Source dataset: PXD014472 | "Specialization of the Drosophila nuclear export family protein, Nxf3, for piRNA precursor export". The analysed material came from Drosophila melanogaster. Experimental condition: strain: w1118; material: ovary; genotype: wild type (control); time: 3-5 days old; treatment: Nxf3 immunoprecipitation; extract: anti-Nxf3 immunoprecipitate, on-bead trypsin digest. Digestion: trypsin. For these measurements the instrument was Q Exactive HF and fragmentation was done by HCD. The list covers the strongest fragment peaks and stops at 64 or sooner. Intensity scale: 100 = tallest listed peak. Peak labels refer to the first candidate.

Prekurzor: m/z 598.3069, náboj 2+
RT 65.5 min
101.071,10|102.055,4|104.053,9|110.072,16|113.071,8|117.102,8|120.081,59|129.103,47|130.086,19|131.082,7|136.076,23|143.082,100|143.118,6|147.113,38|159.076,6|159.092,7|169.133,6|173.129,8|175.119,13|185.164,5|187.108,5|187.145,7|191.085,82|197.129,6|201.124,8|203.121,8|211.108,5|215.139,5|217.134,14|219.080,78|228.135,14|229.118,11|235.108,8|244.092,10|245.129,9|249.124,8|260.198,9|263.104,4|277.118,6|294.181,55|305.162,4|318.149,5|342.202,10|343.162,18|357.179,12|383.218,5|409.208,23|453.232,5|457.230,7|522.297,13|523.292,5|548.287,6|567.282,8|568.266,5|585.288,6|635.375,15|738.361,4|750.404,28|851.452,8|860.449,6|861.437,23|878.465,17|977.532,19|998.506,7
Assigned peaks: 147.11 y1 +K | 294.18 y2 +F | 409.21 y3 +D | 522.30 y4 +L | 635.38 y5 +L | 750.40 y6 +D | 878.47 y7 +Q | 977.53 y8 +V | 219.08 b2 +SM | 318.15 b3 +V | 129.10 y1-H2O | 130.09 y1-NH3 | 860.45 y7-H2O | 861.44 y7-NH3 | 191.09 a2 | 201.12 internal DL-CO | 228.14 internal VQ | 229.12 internal DL | 235.11 internal DF-CO | 244.09 internal QD | 263.10 internal DF | 342.20 internal DLL | 343.16 internal VQD | 357.18 internal QDL | 457.23 internal DLLD | 101.07 Imm-Q | 104.05 Imm-M | 120.08 Imm-F
Ranking:
1) SMVQDLLDFK - 0.99
Mods: none | Cleavages seen: 8 of 9 | From protein: Cullin-4A (Cul4, Q5BI50) | Organism: Drosophila melanogaster | Precursor neutral mass: 1194.599 Da | Residues the ladder does not order: S1-M2